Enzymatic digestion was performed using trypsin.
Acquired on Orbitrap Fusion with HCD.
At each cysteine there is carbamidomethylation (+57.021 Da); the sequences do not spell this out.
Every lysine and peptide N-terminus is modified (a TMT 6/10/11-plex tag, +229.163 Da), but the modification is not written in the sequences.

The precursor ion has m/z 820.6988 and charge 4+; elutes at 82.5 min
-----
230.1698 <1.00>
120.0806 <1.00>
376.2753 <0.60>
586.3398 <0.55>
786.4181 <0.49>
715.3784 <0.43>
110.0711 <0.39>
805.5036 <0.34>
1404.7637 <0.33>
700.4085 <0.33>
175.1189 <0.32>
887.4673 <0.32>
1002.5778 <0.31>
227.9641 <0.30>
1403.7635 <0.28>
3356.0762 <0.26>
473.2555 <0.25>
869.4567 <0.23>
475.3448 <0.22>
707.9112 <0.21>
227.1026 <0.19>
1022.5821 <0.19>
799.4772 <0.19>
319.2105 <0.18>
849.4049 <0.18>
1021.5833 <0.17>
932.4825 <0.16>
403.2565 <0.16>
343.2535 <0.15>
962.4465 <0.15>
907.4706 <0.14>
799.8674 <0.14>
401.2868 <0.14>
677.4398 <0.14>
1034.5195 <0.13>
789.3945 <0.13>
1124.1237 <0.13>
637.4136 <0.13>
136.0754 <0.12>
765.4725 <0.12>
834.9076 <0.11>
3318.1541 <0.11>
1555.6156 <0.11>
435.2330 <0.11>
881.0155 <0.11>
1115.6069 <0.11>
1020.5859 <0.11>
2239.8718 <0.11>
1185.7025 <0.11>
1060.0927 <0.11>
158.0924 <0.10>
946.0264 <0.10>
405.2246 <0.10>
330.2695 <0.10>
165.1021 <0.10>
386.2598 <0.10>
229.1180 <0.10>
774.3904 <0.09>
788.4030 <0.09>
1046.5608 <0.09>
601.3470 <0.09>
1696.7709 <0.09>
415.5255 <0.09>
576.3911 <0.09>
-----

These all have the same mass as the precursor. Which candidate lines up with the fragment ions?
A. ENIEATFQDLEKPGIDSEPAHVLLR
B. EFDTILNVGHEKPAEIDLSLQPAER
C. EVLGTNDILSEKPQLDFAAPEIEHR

Answer A: ENIEATFQDLEKPGIDSEPAHVLLR. Matched b and y ion counts: 14 for A, 2 for B and 1 for C.

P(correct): 0.99
Matched peaks: imm. H (110.07), imm. F (120.08), y1-17 (158.09), y1 (175.12), internal-EP (227.10), internal-DL (229.12), whole tag (230.17), y5^2 (319.21), y3 (401.29), y7^2 (403.26), internal-PAHV (405.22), b2 (473.26), b3 (586.34), y5 (637.41), b4 (715.38), b5 (786.42), y7 (805.50), b6-18 (869.46), y14^2 (881.02), b6 (887.47), y9 (1021.58), y9 13C (1022.58), y13 (1403.76), y13 13C (1404.76)